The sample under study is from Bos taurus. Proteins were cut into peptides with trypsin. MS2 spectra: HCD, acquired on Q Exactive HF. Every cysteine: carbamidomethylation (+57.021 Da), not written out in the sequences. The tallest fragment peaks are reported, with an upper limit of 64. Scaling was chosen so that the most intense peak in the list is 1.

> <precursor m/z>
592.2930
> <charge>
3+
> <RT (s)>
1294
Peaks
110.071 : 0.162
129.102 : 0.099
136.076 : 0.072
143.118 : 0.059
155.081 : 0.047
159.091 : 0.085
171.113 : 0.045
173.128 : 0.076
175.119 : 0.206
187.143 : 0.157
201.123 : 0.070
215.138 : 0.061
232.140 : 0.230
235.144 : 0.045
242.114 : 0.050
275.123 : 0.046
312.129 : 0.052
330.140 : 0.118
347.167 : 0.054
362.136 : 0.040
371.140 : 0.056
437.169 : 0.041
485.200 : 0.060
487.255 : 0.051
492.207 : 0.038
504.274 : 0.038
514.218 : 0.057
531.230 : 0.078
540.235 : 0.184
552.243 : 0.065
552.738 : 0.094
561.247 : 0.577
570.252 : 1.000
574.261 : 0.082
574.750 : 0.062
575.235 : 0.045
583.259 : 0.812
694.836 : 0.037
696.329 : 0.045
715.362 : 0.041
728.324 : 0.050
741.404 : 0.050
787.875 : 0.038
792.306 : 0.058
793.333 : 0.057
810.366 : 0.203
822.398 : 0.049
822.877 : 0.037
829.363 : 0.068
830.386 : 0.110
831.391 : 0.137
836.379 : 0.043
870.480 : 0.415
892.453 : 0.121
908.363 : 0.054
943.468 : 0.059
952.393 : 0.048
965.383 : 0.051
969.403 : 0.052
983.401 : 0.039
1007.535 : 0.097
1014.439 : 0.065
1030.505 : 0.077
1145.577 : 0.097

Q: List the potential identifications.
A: ISWEDHHPTLQQQR
Chance of being right: 99%

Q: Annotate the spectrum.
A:
mz,ion
870.480,y(7)
175.119,y(1)
110.071,immonium H
831.391,y(13)^2
1007.535,y(8)
159.091,immonium W
173.128,a(2)
201.123,b(2)
552.243,b(9)^2
504.274,y(8)^2
787.875,y(12)^2
822.877,y(13)-NH3^2
694.836,y(11)^2
Probable co-eluting peptide: GPSLDVEGPDAK (2+, m/z 592.79): b(2) 155.081, b(3) 242.114, y(7) 715.362, y(8) 830.386, y(9) 943.468, y(10) 1030.505